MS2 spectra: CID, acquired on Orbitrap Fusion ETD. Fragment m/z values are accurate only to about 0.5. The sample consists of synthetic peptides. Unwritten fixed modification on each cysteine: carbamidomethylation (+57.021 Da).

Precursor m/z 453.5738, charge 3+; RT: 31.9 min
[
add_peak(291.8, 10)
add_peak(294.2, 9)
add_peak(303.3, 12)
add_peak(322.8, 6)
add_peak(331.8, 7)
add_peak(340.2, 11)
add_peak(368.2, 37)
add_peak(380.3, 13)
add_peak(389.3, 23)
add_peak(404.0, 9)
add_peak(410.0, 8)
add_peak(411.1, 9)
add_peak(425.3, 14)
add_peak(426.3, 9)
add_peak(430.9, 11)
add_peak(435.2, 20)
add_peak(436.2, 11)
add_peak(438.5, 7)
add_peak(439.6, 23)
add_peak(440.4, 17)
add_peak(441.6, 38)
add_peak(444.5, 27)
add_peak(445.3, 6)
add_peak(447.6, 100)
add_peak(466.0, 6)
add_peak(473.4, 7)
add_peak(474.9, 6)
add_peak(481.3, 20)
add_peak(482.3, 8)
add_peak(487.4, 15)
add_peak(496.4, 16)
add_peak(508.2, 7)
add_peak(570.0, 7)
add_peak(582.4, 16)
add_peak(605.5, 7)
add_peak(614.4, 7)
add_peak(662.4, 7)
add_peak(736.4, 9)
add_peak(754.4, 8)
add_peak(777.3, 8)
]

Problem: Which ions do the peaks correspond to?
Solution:
- 368.2: y3+ +VHL
- 481.3: y4+ +L
- 582.4: y5+ +T
- 291.8: y5++
- 754.4: y7+ +GD
- 474.9: y9++ +PP
- 411.1: b4+
- 508.2: b5+ +P
- 303.3: b6++ +P
- 662.4: b7+ +G
- 331.8: b7++
- 777.3: b8+ +D
- 389.3: b8++
- 439.6: b9++ +T
- 496.4: b10++ +L
- 614.4: b12++ +VH
- 294.2: b6-H2O++
- 322.8: b7-H2O++
- 430.9: b9-H2O++
- 487.4: b10-H2O++
- 340.2: b3+ or y6-H2O++
- 380.3: b8-H2O++ or y11-H2O+++
- 447.6: prec-H2O+++
- 482.3: y4+ iso1

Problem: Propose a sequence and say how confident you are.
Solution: TTHAPPGDTLVHL
Chance of being right: 99%

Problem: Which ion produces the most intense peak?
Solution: The signal at m/z 447.6 corresponds to prec-H2O+++, namely the whole peptide after loss of water.

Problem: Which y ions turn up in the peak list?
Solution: y3, y4, y5, y7 and y9.